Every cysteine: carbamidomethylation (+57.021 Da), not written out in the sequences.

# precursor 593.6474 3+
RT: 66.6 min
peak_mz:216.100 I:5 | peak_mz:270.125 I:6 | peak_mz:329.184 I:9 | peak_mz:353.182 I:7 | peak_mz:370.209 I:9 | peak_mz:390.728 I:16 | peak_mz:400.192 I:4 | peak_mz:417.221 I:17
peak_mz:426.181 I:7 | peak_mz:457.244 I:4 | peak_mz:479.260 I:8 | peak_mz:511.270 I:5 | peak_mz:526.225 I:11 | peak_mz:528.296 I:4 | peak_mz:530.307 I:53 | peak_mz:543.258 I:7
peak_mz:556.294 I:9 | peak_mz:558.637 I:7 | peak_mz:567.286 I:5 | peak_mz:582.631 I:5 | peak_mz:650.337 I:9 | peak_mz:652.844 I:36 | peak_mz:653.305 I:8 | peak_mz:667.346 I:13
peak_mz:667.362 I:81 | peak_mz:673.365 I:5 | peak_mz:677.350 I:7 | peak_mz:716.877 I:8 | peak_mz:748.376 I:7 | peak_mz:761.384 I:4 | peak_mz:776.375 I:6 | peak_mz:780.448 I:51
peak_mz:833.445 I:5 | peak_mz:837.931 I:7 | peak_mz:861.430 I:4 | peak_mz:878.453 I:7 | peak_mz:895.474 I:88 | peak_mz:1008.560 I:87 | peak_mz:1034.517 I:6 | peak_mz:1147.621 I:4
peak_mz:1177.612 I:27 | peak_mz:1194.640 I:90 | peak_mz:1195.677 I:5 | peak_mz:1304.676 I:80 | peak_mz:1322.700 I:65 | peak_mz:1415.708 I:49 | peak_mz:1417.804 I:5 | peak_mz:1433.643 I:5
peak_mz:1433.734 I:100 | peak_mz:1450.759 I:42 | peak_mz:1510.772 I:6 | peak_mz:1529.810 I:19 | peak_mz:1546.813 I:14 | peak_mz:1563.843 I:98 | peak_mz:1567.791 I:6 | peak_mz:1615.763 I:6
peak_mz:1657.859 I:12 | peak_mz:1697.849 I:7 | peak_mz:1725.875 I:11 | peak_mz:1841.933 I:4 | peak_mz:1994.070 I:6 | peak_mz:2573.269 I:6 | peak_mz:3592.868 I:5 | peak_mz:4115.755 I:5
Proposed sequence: SQLQQWLDLHLNQR (99%)
Calculated monoisotopic mass: 1777.9224 Da
Mass error: -1.1 ppm
Matched intensity: 72%
Measured neutral mass: 1777.920 Da
Order taken from the database: S1-Q2, N12-R14
Annotation: {"1433.734": "y11-NH3", "1563.843": "y12", "1194.640": "y9", "895.474": "y7", "1008.560": "y8", "667.362": "y5", "1322.700": "y10", "530.307": "y4", "780.448": "y6", "1450.759": "y11", "652.844": "y10-H2O^2", "1177.612": "y9-NH3", "417.221": "y3", "390.728": "y6^2", "1546.813": "y12-NH3", "329.184": "b3", "370.209": "QLQ internal", "650.337": "y5-NH3", "716.877": "y11-H2O^2", "479.260": "LDLH internal", "543.258": "QWLD internal", "878.453": "y7-NH3", "216.100": "b2", "567.286": "b5-H2O", "400.192": "y3-NH3", "457.244": "b4"}

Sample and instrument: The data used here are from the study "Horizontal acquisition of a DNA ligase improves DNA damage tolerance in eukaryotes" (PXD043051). Sampled organism(s): Adineta vaga. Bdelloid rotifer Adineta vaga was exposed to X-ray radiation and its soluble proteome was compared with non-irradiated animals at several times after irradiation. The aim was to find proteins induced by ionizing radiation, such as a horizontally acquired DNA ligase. Sample conditions: material: whole animal soluble protein extract. Protease used: trypsin. Acquisition instrument: timsTOF Pro.